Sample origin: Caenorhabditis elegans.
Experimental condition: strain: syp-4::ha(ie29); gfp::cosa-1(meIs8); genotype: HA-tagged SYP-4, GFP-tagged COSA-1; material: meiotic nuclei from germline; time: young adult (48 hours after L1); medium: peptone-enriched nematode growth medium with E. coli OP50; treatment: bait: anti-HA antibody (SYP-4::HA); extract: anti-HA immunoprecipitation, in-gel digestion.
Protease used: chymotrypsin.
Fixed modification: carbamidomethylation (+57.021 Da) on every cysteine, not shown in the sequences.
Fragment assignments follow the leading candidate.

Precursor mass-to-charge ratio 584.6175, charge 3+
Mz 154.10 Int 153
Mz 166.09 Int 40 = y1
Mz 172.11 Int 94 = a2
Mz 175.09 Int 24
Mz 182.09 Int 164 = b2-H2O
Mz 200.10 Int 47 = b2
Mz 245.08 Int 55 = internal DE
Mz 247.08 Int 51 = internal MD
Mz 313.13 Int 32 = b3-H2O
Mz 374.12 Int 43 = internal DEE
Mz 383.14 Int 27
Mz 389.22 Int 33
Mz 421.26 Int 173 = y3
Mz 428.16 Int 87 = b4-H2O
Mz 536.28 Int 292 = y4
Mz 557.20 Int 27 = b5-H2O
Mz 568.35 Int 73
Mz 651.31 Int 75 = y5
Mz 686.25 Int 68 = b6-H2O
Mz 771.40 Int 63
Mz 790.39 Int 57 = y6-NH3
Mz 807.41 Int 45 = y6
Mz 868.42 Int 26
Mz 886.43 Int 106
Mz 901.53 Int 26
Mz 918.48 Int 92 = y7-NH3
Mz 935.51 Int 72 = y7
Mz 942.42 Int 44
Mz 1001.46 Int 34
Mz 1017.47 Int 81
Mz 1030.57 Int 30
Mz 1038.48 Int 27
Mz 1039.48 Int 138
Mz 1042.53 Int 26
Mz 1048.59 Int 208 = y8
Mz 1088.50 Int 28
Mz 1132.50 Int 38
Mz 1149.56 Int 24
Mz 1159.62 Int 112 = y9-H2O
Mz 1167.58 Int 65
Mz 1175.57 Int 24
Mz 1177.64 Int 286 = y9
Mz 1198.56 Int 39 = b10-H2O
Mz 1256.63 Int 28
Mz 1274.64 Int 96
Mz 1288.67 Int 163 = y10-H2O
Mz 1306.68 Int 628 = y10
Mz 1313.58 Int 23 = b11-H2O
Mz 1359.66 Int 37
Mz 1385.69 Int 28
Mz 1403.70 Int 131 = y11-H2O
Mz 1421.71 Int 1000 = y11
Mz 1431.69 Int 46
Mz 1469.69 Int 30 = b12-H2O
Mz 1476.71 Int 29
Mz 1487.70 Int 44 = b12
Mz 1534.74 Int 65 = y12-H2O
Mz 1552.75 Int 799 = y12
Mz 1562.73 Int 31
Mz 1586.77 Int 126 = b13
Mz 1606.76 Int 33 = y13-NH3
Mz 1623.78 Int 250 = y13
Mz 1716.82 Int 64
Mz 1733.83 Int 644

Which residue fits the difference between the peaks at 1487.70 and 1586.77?
Delta = 99.07; match: valine (V) (residue mass 99.07).

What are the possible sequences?
QAMDEEIKRDDRVF 0.99

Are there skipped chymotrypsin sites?
Zero.

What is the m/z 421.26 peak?
The annotation at m/z 421.26 is y3, which stands for the last 3 residues (RVF), charge 1+.

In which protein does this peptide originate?
Pyruvate dehydrogenase E1 component subunit beta, mitochondrial (pdhb-1, O44451), residues 33 to 46.